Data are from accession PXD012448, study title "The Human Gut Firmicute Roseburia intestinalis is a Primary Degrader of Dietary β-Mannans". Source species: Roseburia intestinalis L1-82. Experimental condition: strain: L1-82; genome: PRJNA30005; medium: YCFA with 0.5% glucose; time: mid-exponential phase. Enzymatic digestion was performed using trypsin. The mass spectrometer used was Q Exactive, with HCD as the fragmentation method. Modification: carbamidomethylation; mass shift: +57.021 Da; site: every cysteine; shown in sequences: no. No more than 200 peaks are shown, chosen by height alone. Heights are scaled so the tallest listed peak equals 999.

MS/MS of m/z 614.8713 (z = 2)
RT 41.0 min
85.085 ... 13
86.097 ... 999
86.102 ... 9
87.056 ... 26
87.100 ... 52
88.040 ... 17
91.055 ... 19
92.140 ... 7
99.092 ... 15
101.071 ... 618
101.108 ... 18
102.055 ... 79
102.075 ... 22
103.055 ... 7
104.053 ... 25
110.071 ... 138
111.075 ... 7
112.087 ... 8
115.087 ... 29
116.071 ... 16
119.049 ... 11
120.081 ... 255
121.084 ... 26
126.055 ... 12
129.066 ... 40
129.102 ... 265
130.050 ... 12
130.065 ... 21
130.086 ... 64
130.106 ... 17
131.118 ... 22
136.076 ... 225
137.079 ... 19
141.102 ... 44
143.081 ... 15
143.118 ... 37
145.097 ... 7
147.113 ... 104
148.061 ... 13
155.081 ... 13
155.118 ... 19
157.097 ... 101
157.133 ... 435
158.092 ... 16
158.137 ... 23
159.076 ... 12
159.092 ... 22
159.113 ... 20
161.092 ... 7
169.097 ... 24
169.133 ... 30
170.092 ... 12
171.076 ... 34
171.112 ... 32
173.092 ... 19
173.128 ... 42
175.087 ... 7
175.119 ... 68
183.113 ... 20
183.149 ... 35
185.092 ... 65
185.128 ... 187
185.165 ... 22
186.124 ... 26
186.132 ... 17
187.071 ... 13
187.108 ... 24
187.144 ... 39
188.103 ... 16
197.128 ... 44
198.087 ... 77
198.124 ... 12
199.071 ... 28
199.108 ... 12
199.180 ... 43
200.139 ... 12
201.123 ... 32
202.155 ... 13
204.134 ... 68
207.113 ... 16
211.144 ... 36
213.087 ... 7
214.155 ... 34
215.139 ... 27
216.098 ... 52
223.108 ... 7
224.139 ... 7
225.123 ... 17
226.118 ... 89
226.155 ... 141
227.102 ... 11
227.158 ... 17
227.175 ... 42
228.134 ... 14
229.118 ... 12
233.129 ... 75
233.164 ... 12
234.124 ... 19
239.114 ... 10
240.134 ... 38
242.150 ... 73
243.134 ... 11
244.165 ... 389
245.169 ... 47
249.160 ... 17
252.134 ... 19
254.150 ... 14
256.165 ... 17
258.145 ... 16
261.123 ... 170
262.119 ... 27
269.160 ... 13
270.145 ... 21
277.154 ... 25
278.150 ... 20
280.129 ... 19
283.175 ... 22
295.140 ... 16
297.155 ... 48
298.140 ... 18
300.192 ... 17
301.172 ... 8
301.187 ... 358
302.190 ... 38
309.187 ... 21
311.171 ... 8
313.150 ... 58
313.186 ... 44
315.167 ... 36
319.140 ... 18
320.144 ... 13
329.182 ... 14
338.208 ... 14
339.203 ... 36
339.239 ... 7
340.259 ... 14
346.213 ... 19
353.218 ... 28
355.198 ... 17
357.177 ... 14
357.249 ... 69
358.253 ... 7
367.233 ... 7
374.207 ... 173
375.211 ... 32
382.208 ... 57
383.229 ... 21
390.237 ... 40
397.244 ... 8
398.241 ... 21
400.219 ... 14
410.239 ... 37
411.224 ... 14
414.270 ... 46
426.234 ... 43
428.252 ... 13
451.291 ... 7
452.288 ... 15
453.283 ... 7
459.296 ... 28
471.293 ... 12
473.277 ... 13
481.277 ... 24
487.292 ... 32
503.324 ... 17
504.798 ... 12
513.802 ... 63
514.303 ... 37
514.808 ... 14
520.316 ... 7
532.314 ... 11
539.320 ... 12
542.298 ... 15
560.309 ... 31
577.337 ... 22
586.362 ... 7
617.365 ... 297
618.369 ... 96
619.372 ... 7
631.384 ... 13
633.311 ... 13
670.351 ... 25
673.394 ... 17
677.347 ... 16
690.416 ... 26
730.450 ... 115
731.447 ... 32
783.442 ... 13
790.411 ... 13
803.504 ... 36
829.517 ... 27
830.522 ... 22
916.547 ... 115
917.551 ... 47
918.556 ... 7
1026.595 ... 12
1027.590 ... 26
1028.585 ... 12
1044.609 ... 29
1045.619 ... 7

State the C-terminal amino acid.
K, that is, lysine.

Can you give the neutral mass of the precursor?
Neutral mass = 2 × (m/z − 1.00728) = 1227.728 Da.

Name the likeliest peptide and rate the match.
ALQSVIPYLPK
Confidence in the match: 99%

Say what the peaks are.
L/I immonium at 86.097, L/I immonium M+1 at 87.100, Q immonium at 101.071, K immonium at 101.108, Q immonium M+1 at 102.075, y1-H2O at 129.102, y1-NH3 at 130.086, Y immonium at 136.076, Y immonium M+1 at 137.079, y1 at 147.113, a2 at 157.133, a2 M+1 at 158.137, int SV-CO at 159.113, int SV-H2O at 169.097, int IP-CO at 183.149, b2 at 185.128, b2 M+1 at 186.132, int SV at 187.108, int QS-CO at 188.103, int QS-H2O at 198.087, int IP at 211.144, int LQ-CO at 214.155, int QS at 216.098, y2-H2O at 226.155, y2-H2O M+1 at 227.158, int PY-CO at 233.129, int LQ at 242.150, y2 at 244.165, y2 M+1 at 245.169, int YL-CO at 249.160, int PY at 261.123, int YL at 277.154, int QSV-H2O at 297.155, int SVI at 300.192, y5 2+ at 309.187, int LQS-H2O at 311.171, b3 at 313.186, int QSV at 315.167, int LQS at 329.182, y3-H2O at 339.239, y3 at 357.249, y3 M+1 at 358.253, int IPY at 374.207, int IPY M+1 at 375.211, b4-H2O at 382.208, int SVIP at 397.244, b4 at 400.219, int LQSV at 428.252, int VIPY at 473.277, b5-H2O at 481.277, int IPYL at 487.292, y9-H2O 2+ at 513.802, y9-H2O 2+ M+1 at 514.303, y9-H2O 2+ M+2 at 514.808, y4 at 520.316, y5 at 617.365, y5 M+1 at 618.369, y5 M+2 at 619.372, y6 at 730.450, y6 M+1 at 731.447, y7 at 829.517, y7 M+1 at 830.522, y8 at 916.547, y8 M+1 at 917.551, y8 M+2 at 918.556, y9-H2O at 1026.595, y9-NH3 at 1027.590, y9-NH3 M+1 at 1028.585, y9 at 1044.609, y9 M+1 at 1045.619

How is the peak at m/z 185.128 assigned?
For m/z 185.128, the assignment is b2: the first 2 residues (AL), charge 1+.

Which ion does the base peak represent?
You are looking at L/I immonium at m/z 86.097, which corresponds to the immonium ion of leucine or isoleucine.

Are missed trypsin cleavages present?
Count: 0.